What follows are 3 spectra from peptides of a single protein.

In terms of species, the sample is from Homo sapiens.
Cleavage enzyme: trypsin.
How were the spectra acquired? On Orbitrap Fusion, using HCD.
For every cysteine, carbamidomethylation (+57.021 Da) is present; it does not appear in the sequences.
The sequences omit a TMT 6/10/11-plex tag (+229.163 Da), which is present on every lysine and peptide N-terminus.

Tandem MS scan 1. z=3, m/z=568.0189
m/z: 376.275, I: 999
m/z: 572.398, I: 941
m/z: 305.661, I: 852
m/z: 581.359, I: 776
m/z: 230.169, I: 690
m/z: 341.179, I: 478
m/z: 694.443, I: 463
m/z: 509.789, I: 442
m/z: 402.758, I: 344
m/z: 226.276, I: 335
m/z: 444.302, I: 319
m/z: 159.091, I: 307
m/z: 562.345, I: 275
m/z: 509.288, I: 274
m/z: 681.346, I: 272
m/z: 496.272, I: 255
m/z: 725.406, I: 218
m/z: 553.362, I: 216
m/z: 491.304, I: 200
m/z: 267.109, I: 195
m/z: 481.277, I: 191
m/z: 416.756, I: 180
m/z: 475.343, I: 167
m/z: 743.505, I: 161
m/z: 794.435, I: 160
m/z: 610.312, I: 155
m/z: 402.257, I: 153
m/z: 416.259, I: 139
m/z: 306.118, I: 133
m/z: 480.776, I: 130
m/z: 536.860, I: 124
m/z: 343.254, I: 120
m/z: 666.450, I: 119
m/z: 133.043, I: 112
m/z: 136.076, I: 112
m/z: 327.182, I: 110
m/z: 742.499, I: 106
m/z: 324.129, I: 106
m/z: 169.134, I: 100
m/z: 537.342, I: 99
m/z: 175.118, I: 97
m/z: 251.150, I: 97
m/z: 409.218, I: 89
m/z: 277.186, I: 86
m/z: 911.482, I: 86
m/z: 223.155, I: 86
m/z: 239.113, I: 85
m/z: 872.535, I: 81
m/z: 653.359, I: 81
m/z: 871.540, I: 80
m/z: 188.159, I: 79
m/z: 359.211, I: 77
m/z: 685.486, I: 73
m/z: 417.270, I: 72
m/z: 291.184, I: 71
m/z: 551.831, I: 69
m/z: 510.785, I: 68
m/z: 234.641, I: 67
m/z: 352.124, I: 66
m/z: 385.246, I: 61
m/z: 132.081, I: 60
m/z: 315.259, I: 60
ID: LTHLHEGLPVK
Conf.: 0.99
Marked peaks: 376.275 (y1), 475.343 (y2), 572.398 (y3), 685.486 (y4), 742.499 (y5), 871.540 (y6), 343.254 (b1), 444.302 (b2), 581.359 (b3), 291.184 (b3²⁺), 694.443 (b4), 416.259 (b5²⁺), 480.776 (b6²⁺), 509.288 (b7²⁺), 315.259 (a1), 553.362 (a3), 666.450 (a4), 562.345 (p-NH3³⁺), 306.118 (HEG-H2O internal), 324.129 (HEG internal), 230.169 (whole tag)

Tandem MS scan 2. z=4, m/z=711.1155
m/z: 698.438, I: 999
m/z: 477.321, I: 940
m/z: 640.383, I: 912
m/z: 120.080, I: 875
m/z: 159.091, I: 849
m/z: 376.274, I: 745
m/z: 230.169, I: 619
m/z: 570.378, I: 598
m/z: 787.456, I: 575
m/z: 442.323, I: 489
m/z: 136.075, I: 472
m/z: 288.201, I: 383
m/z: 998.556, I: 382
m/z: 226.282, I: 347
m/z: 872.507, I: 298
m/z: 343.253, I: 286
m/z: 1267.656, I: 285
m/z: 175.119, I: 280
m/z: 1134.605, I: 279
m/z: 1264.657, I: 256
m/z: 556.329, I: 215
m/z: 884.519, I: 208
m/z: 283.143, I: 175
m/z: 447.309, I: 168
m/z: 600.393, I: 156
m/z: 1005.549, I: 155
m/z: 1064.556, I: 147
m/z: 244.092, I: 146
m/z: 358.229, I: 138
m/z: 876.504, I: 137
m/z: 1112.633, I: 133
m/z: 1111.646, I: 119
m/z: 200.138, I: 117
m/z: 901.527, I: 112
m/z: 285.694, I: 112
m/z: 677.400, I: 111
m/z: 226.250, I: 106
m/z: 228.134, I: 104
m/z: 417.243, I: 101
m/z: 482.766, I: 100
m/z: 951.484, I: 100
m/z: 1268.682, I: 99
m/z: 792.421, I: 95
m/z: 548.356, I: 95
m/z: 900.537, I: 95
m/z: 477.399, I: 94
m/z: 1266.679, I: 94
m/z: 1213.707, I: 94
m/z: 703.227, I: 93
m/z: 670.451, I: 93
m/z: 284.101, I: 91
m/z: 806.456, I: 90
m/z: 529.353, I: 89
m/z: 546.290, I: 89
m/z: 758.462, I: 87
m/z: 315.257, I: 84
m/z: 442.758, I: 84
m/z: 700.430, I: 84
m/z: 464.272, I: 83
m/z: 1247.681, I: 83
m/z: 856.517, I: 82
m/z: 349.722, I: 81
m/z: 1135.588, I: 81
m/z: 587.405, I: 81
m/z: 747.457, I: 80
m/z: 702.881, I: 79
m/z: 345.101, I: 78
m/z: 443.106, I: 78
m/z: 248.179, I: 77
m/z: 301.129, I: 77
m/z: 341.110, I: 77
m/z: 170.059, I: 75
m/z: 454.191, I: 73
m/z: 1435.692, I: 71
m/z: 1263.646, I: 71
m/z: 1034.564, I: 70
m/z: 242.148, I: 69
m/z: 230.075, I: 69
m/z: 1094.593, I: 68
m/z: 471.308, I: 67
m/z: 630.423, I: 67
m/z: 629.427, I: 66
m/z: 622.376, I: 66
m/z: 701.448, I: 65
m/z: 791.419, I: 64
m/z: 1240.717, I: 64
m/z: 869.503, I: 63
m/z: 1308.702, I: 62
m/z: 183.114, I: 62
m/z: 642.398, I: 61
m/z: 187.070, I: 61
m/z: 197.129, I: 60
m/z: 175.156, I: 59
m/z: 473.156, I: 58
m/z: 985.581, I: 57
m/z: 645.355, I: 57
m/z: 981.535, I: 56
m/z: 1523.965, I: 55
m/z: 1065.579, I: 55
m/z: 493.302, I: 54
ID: IVQQWNLQDNDDDQLFYTK
Conf.: 0.99
Marked peaks: 376.274 (y1), 477.321 (y2), 640.383 (y3), 787.456 (y4), 900.537 (y5), 343.253 (b1), 442.323 (b2), 570.378 (b3), 698.438 (b4), 884.519 (b5), 998.556 (b6), 1111.646 (b7), 622.376 (y3-H2O), 981.535 (b6-NH3), 315.257 (a1), 856.517 (a5), 200.138 (VQ-CO internal), 228.134 (VQ internal), 230.075 (DN internal), 242.148 (LQ internal), 244.092 (QD internal), 301.129 (WN internal), 345.101 (DND internal), 120.080 (immonium F), 136.075 (immonium Y), 159.091 (immonium W), 230.169 (whole tag)

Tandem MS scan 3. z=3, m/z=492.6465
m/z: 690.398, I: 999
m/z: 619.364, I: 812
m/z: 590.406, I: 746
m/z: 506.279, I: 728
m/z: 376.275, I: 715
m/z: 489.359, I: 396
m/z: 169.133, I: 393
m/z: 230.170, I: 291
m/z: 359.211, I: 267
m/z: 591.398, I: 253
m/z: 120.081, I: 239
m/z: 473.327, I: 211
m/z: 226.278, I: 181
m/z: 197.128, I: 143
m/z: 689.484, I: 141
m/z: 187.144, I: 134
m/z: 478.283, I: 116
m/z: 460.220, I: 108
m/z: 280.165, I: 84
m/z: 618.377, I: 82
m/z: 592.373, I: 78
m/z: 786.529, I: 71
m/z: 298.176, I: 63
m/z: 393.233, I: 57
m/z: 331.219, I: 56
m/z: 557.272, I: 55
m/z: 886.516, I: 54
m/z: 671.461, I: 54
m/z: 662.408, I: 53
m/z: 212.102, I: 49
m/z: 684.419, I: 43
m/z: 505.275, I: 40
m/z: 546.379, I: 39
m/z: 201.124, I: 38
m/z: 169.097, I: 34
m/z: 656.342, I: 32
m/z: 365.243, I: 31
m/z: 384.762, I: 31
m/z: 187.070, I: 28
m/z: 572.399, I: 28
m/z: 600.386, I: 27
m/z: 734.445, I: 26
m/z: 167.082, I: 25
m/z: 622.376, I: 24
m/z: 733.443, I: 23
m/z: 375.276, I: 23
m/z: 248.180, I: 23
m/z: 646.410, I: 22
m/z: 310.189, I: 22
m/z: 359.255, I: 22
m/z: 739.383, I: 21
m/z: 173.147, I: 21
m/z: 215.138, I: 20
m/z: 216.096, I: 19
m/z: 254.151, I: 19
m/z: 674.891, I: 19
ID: EFIAPVTLK
Conf.: 0.99
Marked peaks: 376.275 (y1), 489.359 (y2), 590.406 (y3), 689.484 (y4), 786.529 (y5), 359.211 (b1), 506.279 (b2), 619.364 (b3), 690.398 (b4), 886.516 (b6), 359.255 (y1-NH3), 572.399 (y3-H2O), 671.461 (y4-H2O), 384.762 (y5-H2O²⁺), 331.219 (a1), 478.283 (a2), 662.408 (a4), 169.097 (AP internal), 169.133 (PV-CO internal), 187.144 (TL-CO internal), 197.128 (PV internal), 201.124 (VT internal), 215.138 (TL internal), 280.165 (PVT-H2O internal), 298.176 (PVT internal), 120.081 (immonium F), 230.170 (whole tag)

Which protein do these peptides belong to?
Procollagen-lysine,2-oxoglutarate 5-dioxygenase 2 (PLOD2, O00469).

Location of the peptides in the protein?
IVQQWNLQDNDDDQLFYTK (179-197), EFIAPVTLK (628-636), LTHLHEGLPVK (714-724).

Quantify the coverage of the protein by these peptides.
Of 737 residues, they cover 39 (5%).